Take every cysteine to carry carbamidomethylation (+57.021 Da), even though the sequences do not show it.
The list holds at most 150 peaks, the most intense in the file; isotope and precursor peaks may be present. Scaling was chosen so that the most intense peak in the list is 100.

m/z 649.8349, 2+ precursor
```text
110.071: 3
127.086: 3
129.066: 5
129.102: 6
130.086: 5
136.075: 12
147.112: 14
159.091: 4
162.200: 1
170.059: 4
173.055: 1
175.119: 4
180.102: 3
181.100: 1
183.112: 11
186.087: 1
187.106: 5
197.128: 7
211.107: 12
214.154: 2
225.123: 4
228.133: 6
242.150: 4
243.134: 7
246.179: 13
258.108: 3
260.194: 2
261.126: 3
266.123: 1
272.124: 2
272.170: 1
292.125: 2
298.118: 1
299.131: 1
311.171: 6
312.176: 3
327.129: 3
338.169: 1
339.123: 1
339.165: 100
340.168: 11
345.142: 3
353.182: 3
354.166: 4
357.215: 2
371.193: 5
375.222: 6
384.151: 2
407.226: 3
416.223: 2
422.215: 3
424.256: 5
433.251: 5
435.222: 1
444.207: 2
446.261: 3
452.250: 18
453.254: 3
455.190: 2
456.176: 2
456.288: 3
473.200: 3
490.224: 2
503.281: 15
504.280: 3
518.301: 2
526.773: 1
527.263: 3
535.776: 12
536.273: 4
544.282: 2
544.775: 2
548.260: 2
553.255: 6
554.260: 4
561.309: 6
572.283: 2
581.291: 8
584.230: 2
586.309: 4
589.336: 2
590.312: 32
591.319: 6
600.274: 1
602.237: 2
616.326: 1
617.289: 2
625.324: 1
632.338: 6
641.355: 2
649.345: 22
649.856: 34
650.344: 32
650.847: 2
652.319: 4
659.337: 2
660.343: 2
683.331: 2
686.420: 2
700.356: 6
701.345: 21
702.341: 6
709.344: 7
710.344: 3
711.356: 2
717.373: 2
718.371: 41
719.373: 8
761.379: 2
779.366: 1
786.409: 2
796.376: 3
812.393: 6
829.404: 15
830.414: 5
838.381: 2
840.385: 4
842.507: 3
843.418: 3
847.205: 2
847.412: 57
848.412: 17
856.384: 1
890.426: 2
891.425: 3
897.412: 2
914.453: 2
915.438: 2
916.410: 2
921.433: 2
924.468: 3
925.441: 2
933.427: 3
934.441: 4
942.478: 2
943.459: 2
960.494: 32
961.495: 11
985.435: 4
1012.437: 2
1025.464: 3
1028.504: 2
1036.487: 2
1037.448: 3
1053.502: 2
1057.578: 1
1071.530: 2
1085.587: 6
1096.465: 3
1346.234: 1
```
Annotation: 147.11 = y1 +K, 260.19 = y2 +L, 503.28 = y4 +EN, 590.31 = y5 +S, 718.37 = y6 +Q, 847.41 = y7 +E, 452.25 = b4, 581.29 = b5 +E, 709.34 = b6 +Q, 796.38 = b7 +S, 129.10 = y1-18, 130.09 = y1-17, 357.22 = y3-17, 700.36 = y6-18, 701.35 = y6-17, 829.40 = y7-18, 435.22 = b4-17, 424.26 = a4, 327.13 = int EQS-18, 345.14 = int EQS, 444.21 = int SENL, 453.25 = b4 13C, 504.28 = y4 13C, 591.32 = y5 13C, 710.34 = b6 13C, 719.37 = y6 13C, 830.41 = y7-18 13C, 848.41 = y7 13C
Assignment: PPKEEQSENLK - 0.99
Modified residues: none | Chemical formula: C55H91N15O21 | Error: +3.0 ppm | Intensity explained: 34% | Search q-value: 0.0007 | Termini: one end was not made by the enzyme

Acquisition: The analysed material came from Homo sapiens. Sample conditions: material: colon biopsy tissue; clinical group: severe ulcerative colitis; treatment: none (no infliximab history). The peptides come from proteins digested with trypsin. The measurements used Orbitrap Exploris 480 as the mass spectrometer and HCD for fragmentation.